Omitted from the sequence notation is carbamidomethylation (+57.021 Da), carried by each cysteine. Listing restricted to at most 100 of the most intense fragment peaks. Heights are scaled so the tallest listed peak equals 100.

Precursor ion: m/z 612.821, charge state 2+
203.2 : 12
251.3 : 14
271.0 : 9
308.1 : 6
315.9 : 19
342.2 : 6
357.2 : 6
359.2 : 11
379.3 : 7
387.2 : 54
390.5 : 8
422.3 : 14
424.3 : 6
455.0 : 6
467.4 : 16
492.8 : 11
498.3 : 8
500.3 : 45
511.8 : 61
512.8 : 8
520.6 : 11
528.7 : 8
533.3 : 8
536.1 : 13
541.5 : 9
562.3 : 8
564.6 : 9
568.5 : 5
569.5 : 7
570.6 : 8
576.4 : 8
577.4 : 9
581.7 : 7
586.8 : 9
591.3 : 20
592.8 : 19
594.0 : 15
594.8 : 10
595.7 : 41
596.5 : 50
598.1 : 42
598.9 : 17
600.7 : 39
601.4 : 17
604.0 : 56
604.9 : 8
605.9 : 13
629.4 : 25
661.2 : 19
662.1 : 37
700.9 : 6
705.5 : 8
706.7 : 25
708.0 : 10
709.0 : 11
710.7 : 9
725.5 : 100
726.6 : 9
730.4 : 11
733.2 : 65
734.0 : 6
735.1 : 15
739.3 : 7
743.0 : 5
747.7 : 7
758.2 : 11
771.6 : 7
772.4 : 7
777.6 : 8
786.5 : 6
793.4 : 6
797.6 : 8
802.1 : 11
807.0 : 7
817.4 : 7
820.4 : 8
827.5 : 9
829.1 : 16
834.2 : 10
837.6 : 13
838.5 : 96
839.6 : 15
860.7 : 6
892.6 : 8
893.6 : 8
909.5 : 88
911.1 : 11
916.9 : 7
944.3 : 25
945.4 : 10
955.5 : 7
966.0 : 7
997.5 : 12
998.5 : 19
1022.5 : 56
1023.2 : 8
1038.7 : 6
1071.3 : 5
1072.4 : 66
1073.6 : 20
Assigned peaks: y3 +WQK[+6.0201] 467.4; y4 +E 596.5; y5 +E 725.5; y6 +I 838.5; y7 +A 909.5; y8 +L 1022.5; y8++ 511.8; y9++ +M 577.4; b2 +AM 203.2; b4 +LA 387.2; b5 +I 500.3; b6 +E 629.4; b7 +E 758.2; b8 +W 944.3; b9 +Q 1072.4; y6-H2O 820.4; a4 359.2; p-H2O++ 604.0; y5 M+1 726.6; y6 M+1 839.6; b8 M+1 945.4; b9 M+1 1073.6
ID: AMLAIEEWQK[+6.0201]
Match confidence: confident
Chemical formula: C49[13C]6H87N13O16S
Calculated mass: 1223.6316 Da
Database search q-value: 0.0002
Source protein: EH domain-binding protein 1-like protein 1 (Ehbp1l1, Q99MS7)
Taxon: Mus musculus
Order not shown by the fragments: none

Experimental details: Sample: Mus musculus. Sample conditions: strain: TtT/GF; material: cultured cells; silac mix: vehicle (light) and TGFβ (heavy); fraction: fraction 4. The proteins had been digested by trypsin. Instrument | LTQ Orbitrap. Fragments were measured at unit resolution, so match them within 0.5 m/z.